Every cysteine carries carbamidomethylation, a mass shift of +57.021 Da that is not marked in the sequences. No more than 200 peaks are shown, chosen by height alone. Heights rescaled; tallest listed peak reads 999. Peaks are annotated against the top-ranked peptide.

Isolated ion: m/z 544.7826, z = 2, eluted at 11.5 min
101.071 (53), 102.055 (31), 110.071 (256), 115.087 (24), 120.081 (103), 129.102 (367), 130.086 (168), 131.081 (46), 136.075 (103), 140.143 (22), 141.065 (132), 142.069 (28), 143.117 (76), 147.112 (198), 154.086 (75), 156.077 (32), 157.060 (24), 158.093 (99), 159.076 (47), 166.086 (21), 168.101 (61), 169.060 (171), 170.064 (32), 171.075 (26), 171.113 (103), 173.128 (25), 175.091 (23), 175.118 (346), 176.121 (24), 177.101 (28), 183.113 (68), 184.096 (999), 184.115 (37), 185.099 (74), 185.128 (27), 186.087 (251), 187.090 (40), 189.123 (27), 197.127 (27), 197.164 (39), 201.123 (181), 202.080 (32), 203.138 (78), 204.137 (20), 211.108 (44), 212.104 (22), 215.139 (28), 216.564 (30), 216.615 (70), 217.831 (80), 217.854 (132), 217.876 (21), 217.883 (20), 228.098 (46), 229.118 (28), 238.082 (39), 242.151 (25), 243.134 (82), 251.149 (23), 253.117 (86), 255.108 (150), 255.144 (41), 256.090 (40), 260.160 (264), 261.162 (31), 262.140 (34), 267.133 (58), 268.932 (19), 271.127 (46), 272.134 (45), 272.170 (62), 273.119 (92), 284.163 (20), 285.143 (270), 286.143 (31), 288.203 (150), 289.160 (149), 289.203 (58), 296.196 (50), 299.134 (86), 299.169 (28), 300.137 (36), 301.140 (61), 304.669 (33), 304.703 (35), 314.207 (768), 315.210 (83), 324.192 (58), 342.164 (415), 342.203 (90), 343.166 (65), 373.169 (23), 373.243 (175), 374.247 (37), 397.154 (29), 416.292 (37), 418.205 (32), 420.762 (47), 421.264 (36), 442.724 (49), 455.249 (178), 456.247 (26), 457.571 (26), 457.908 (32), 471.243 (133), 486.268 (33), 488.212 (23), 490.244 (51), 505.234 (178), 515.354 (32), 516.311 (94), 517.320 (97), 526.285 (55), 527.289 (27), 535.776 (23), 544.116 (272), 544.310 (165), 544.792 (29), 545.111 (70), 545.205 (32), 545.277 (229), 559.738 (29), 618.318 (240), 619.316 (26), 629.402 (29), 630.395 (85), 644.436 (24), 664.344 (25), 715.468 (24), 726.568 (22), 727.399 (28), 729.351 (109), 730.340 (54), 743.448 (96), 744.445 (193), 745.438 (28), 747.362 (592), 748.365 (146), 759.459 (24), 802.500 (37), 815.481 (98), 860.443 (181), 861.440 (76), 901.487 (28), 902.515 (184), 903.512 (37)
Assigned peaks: y1 +R (175.118) | y2 +N (289.160) | y3 +E (418.205) | y4 +S (505.234) | y5 +L (618.318) | y6 +E (747.362) | y7 +L (860.443) | b2 +K[+100.0160]L (342.203) | b3 +E (471.243) | y1-17 (158.093) | y2-17 (272.134) | y4-17 (488.212) | y6-18 (729.351) | y6-17 (730.340) | b2-18 (324.192) | a1 (201.123) | a2 (314.207) | precursor-18^2 (535.776) | imm. E (102.055) | y1 13C (176.121) | a2 13C (315.210) | y5 13C (619.316) | y6 13C (748.365) | y7 13C (861.440)
Peptide: K[+100.0160]LELSENR
Confidence: secure, 99%
Competing matches: none
Modified residues: succinylation on K1
Formula: C45H77N13O18
Calculated monoisotopic mass: 1087.5510 Da
Matched intensity: 27%
Backbone bonds with an ion: 7 of 7

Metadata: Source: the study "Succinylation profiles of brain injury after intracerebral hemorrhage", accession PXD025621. The sample was taken from Mus musculus. Experimental condition: strain: C57BL/6; material: brain tissue; treatment: sham (saline injection); time: 3 days after surgery; extract: succinyllysine-enriched peptides. Digestion was done with trypsin. Instrument: Q Exactive HF (fragmentation by HCD).